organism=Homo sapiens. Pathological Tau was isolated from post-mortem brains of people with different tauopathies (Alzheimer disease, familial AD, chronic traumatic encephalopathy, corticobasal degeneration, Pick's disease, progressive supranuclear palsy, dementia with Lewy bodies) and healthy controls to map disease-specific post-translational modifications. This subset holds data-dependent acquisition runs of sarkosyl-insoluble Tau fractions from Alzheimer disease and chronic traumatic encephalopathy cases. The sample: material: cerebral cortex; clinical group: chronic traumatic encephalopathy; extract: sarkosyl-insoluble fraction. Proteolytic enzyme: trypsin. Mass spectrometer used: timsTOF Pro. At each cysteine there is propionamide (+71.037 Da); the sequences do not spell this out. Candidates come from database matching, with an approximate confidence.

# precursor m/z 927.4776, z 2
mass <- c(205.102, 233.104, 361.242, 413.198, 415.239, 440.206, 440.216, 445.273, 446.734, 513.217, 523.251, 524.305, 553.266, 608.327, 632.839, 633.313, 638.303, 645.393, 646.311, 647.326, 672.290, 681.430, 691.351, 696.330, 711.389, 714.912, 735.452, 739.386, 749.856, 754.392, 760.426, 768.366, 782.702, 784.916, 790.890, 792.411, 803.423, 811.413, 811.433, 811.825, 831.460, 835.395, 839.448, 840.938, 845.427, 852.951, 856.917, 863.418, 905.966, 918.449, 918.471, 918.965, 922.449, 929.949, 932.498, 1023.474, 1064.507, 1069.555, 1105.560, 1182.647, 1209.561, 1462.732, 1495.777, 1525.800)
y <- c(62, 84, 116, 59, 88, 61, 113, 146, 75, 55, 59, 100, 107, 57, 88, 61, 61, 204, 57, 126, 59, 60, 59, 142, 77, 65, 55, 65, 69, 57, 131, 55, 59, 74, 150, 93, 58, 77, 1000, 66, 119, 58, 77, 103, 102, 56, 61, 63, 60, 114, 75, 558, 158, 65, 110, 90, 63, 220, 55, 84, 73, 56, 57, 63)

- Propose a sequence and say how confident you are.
  MTPINDLHTADSLNLAK, probability 99%

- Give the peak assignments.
  205.10 [a2], 440.22 [internal PIND], 445.27 [y4], 645.39 [y6], 672.29 [b6], 696.33 [b13-H2O 2+], 754.39 [y14-NH3 2+], 760.43 [y7], 768.37 [b7-NH3], 811.43 [y15 2+], 831.46 [y8], 845.43 [b16-H2O 2+], 852.95 [y16-H2O 2+], 918.47 [prec-H2O 2+], 918.97 [prec-NH3 2+], 922.45 [b8], 932.50 [y9], 1023.47 [b9], 1069.56 [y10], 1182.65 [y11], 1209.56 [b11]

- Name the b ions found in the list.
  b6, b8, b9 and b11.